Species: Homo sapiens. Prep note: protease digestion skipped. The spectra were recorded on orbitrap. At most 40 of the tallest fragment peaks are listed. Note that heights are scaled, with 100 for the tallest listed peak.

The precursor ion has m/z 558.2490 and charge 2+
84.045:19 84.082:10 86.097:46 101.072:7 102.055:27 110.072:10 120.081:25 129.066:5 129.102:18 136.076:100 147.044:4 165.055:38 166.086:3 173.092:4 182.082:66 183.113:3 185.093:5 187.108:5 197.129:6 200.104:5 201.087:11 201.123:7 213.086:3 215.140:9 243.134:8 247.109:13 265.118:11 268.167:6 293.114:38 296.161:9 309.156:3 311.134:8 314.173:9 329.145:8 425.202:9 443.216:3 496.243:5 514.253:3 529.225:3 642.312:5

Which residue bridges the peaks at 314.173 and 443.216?
The match is glutamate (E): gap 129.043, residue mass 129.043.

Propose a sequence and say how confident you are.
EAIEAQYEY
How sure: 0.99

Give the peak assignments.
182.082 [y1], 201.087 [b2], 314.173 [b3], 443.216 [b4], 514.253 [b5], 642.312 [b6], 293.114 [y2-H2O], 296.161 [b3-H2O], 425.202 [b4-H2O], 496.243 [b5-H2O], 102.055 [a1], 173.092 [a2], 200.104 [internal-AQ], 215.140 [internal-IE-CO], 243.134 [internal-IE], 311.134 [internal-EAQ-H2O], 329.145 [internal-EAQ], 84.045 [imm(E-H2O)], 86.097 [imm(L/I)], 101.072 [imm(Q)], 136.076 [imm(Y)]